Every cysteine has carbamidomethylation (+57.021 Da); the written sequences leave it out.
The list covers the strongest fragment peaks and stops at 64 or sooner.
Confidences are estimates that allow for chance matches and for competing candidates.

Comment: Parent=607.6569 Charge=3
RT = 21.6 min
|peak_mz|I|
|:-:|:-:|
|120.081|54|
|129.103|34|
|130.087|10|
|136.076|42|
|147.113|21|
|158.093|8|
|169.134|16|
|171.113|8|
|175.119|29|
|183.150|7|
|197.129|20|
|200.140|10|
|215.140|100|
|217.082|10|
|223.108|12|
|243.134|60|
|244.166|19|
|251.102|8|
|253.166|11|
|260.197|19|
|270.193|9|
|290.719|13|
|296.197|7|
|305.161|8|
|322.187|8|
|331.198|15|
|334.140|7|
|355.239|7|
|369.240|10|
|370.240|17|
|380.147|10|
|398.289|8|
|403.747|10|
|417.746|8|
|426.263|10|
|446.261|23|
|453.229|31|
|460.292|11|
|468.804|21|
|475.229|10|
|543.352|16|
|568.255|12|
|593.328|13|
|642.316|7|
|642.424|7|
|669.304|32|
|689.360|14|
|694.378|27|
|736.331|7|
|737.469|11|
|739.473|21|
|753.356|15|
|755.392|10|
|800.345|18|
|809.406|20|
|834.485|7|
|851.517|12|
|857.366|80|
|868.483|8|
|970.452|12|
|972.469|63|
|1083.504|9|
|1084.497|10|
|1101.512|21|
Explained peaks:
- 120.081: F immonium
- 158.093: y1-NH3
- 175.119: y1
- 253.166: b2-NH3
- 270.193: b2
- 305.161: y2-NH3
- 322.187: y2
- 369.240: b6²⁺
- 398.289: b3
- 417.746: b7-NH3²⁺
- 426.263: b7²⁺
- 453.229: y3
- 475.229: y12³⁺
- 568.255: y4
- 669.304: y5
- 737.469: b6
- 800.345: y6
- 834.485: b7-NH3
- 851.517: b7
- 857.366: y7
- 970.452: y8
- 1084.497: y9
Proposed sequence: LRKPLENLGMTDMFR - near certain
Calculated monoisotopic mass: 1819.9437 Da
Precursor error: +2.8 ppm
Share of listed intensity explained: 33%
Bond coverage: 11 of 14
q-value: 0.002
Cleavage: one end was not made by the enzyme

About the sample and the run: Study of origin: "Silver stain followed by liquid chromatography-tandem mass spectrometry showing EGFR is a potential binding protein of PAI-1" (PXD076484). The sample originates from Homo sapiens. The sample: strain: Panc-1; material: pancreatic ductal adenocarcinoma cells; treatment: pull-down with bait Flag-PAI-1; extract: anti-Flag immunoprecipitate. Proteins were cut into peptides with trypsin. For these measurements the instrument was Q Exactive Plus and fragmentation was done by HCD.